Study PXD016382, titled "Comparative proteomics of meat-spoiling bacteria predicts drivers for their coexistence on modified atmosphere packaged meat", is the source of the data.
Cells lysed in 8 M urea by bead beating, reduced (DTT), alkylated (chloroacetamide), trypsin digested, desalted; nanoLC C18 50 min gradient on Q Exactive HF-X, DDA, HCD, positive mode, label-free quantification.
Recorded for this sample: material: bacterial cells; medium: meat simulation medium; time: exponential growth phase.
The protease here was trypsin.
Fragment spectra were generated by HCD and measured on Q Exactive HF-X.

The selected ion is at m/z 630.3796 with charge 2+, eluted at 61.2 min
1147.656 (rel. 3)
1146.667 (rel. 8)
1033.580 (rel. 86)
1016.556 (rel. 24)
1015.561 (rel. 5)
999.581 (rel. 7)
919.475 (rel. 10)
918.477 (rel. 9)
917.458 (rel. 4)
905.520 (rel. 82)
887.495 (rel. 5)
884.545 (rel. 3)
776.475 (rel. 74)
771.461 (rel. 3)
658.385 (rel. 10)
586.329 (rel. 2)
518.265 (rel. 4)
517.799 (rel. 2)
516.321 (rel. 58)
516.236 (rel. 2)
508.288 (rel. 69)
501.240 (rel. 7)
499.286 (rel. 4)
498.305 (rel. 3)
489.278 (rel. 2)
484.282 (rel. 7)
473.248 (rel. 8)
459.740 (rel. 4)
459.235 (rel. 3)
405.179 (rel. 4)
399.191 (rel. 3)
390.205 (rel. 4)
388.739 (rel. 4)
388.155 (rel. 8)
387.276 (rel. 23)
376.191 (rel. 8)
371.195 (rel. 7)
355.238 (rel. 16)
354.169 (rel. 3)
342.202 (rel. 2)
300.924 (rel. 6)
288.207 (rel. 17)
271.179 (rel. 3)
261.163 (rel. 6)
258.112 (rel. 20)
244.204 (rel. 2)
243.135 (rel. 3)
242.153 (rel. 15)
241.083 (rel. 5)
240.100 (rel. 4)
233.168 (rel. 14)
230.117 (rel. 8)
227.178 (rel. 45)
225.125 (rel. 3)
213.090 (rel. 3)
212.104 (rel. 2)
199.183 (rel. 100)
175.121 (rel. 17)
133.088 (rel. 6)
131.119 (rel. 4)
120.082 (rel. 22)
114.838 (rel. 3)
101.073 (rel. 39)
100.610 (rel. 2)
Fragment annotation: y1 +R 175.121; y2 +L 288.207; y3 +V 387.276; y4 +E 516.321; y6 +FI 776.475; y6²⁺ 388.739; y7 +E 905.520; y8 +Q 1033.580; y9 +L 1146.667; b2 +LL 227.178; b3 +Q 355.238; b4 +E 484.282; y2-NH3 271.179; y4-H2O 498.305; y8-H2O 1015.561; y8-NH3 1016.556; y8-H2O²⁺ 508.288; a2 199.183; internal IE-H2O 225.125; internal QE-CO 230.117; internal QE-H2O 240.100; internal LQ 242.153; internal IE 243.135; internal QE 258.112; internal LQE 371.195; internal EFI 390.205; internal QEF 405.179; internal LQEF 518.265; immonium Q 101.073; immonium F 120.082
Shortlist:
- LLQEFIEVLR, probability 99%
Mods: none | Chemical formula: C59H98N14O16 | Monoisotopic mass: 1258.7285 Da | Error: +12.8 ppm | Bond coverage: 8 of 9 | Measured neutral mass: 1258.745 Da | Residues the ladder does not order: F5-I6
Likely also present: FLDIIPDVSIK/2 at m/z 630.37, with b2 261.163; b3 376.191; b4 489.278; y6 658.385; y9 999.581